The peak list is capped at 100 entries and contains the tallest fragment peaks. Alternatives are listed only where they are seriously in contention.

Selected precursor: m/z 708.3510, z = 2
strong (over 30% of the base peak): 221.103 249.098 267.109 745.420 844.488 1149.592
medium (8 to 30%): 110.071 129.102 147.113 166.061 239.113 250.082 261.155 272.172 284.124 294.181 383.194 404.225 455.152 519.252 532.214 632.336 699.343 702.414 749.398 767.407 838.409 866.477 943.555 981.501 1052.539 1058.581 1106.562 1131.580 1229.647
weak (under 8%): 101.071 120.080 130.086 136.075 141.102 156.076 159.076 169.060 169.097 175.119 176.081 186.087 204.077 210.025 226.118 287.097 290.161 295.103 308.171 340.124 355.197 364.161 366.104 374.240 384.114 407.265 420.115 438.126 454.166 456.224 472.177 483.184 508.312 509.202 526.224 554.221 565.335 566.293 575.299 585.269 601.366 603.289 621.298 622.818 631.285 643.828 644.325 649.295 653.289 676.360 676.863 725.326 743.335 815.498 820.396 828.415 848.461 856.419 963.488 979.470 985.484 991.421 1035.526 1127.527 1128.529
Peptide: EHPADVW(ox)GTIFK (prob. 90%)
Modified residues: oxidation on W7; Calculated mass: 1414.6881 Da; Matched intensity: 51%; Bond coverage: 11 of 11
Fragment matches: 147.11 -> y1; 294.18 -> y2; 407.27 -> y3; 508.31 -> y4; 565.34 -> y5; 767.41 -> y6; 866.48 -> y7; 981.50 -> y8; 1052.54 -> y9; 1149.59 -> y10; 575.30 -> y10++; 643.83 -> y11++; 267.11 -> b2; 364.16 -> b3; 649.30 -> b6; 129.10 -> y1-H2O; 130.09 -> y1-NH3; 749.40 -> y6-H2O; 848.46 -> y7-H2O; 963.49 -> y8-H2O; 1131.58 -> y10-H2O; 566.29 -> y10-H2O++; 249.10 -> b2-H2O; 532.21 -> b5-H2O; 631.29 -> b6-H2O; 991.42 -> b9-H2O; 239.11 -> a2; 621.30 -> a6; 699.34 -> parent-H2O++; 141.10 -> internal PA-CO; 159.08 -> internal GT; 169.10 -> internal PA; 284.12 -> internal PAD; 383.19 -> internal PADV; 585.27 -> internal PADVW(ox); 110.07 -> Imm-H; 120.08 -> Imm-F; 644.33 -> y11++ iso1

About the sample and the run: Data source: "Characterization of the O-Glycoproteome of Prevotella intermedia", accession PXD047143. The sample was obtained from Prevotella intermedia ATCC 25611 = DSM 20706. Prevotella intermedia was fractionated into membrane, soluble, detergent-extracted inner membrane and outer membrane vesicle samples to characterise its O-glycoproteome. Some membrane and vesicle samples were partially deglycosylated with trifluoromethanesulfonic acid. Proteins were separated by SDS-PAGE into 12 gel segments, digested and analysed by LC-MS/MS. The protease here was trypsin. The instrument in this experiment was Orbitrap Fusion Lumos.